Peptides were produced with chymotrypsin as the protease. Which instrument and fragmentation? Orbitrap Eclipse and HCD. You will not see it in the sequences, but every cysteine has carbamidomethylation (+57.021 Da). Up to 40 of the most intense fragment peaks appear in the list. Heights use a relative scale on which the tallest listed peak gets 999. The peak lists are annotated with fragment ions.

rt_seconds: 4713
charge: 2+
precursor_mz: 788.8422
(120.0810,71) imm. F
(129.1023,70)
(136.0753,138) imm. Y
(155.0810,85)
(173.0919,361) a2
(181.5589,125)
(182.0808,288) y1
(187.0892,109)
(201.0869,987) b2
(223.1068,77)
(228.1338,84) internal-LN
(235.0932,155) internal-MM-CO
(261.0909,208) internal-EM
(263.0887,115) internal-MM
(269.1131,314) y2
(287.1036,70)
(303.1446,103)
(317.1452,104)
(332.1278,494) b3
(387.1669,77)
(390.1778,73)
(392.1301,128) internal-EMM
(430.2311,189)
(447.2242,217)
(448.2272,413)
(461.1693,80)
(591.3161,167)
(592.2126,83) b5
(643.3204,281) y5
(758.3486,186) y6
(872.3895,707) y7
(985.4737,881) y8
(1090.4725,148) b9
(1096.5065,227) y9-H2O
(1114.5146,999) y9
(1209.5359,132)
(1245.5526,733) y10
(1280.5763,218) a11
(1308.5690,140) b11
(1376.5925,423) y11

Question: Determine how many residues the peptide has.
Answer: Length: 13 residues.

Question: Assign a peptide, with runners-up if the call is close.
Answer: AEMMELNDRFASY
Confidence: firm, 99%
Alternatives: nothing close